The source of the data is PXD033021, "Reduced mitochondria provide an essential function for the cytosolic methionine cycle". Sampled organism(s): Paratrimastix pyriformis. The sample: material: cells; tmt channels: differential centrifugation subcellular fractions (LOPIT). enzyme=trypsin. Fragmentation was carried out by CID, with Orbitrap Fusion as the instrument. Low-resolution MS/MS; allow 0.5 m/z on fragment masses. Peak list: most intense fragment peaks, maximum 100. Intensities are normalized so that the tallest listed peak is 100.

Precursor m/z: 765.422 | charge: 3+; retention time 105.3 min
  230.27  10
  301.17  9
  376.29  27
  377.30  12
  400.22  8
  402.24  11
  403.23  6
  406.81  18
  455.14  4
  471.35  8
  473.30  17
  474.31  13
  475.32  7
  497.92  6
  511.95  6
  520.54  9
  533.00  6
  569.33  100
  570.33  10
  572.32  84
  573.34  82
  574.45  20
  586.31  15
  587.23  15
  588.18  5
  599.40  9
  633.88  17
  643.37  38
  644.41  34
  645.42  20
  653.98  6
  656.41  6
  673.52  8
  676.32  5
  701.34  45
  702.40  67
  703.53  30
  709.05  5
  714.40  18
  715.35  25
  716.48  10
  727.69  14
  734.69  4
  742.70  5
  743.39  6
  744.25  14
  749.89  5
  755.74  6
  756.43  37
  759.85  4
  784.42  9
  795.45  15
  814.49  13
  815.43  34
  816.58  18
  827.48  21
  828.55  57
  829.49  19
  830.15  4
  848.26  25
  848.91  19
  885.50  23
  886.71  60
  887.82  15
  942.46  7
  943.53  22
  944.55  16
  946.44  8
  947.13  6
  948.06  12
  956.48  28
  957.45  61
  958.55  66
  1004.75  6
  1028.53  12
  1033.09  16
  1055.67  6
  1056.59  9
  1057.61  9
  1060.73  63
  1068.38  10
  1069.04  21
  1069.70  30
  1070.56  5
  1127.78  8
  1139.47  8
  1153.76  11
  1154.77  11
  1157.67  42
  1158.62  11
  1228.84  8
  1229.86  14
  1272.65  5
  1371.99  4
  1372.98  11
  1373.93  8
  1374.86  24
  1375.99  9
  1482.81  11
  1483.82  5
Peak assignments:
* 599.40 = y5
* 1028.53 = y9
* 1157.67 = y10 +E
* 1272.65 = y11 +D
* 1482.81 = y13 +PI
* 948.06 = y17²⁺
* 400.22 = b2 +(tmt)-GL
* 471.35 = b3 +A
* 656.41 = b5 +GQ
* 406.81 = b6²⁺ +R
* 511.95 = b8²⁺ +PI
* 569.33 = b9²⁺ +D
* 633.88 = b10²⁺ +E
* 848.91 = b14²⁺
* 946.44 = b16²⁺ +PV
* 1060.73 = b18²⁺ +LD
* 795.45 = b6-NH3
* 727.69 = b12²⁺ or y6
* 784.42 = b13²⁺ or a6
* 1158.62 = y10 13C
* 1483.82 = y13 13C
Plausible peptides:
- (tmt)-GLAGQRPIDEGMLQPVLDR | 99%
Modified residues: a TMT 6/10/11-plex tag on the N-terminus; Calculated monoisotopic mass: 2293.2415 Da; Intensity explained: 21%; Bond coverage: 10 of 18; Protein match: Signal recognition particle receptor subunit alpha (PAPYR_1532, A0ABQ8UU29); Taxon: Paratrimastix pyriformis; Order not shown by the fragments: G1-L2, G4-Q5, P7-I8, G11-Q14, P15-V16, L17-D18